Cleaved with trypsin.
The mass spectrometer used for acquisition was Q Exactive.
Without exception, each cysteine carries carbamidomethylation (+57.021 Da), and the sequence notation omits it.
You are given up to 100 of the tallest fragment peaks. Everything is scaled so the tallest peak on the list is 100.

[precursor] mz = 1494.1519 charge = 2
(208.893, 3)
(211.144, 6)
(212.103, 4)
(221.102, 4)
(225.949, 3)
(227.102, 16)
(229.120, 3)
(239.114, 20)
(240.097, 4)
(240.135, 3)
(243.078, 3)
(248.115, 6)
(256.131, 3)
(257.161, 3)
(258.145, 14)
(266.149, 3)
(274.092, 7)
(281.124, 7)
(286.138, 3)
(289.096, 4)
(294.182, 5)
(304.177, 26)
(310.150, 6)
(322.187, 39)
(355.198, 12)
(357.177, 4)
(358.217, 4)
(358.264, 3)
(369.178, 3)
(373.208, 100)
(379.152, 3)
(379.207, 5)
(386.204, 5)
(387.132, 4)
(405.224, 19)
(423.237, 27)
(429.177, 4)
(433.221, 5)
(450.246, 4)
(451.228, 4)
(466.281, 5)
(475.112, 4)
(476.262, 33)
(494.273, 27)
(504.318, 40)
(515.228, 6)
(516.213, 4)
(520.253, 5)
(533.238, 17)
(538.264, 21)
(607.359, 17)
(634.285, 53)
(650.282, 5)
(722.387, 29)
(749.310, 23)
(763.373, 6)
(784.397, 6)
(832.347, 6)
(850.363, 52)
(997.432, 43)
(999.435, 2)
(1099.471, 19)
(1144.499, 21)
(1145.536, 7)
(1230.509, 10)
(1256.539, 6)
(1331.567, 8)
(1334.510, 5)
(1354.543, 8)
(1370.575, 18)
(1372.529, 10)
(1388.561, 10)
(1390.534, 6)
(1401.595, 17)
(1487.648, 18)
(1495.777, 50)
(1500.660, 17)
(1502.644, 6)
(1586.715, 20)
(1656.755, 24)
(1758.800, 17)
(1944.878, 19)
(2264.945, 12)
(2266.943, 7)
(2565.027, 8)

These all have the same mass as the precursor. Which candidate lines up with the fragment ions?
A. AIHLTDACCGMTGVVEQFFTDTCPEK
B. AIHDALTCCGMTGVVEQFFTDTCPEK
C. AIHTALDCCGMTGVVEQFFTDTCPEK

Which one? C, AIHTALDCCGMTGVVEQFFTDTCPEK.

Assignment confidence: firm, 99%
Explained peaks:
int(HT-H2O)	221.102
int(PE)	227.102
int(LD)	229.120
int(HT)	239.114
y2-H2O	258.145
b3-H2O	304.177
int(HTA)	310.150
b3	322.187
y3-H2O	355.198
int(VEQ)	357.177
y3	373.208
int(CPE)	387.132
b4-H2O	405.224
b4	423.237
a5	466.281
b5-H2O	476.262
b5	494.273
y4-H2O	515.228
y4-NH3	516.213
y4	533.238
b6	607.359
y5	634.285
b7	722.387
y6	749.310
y7-H2O	832.347
y7	850.363
y8	997.432
b10	1099.471
y9	1144.499
b11	1230.509
b12	1331.567
b13-H2O	1370.575
b13	1388.561
y11	1401.595
b14	1487.648
y12	1500.660
b15	1586.715
y14	1656.755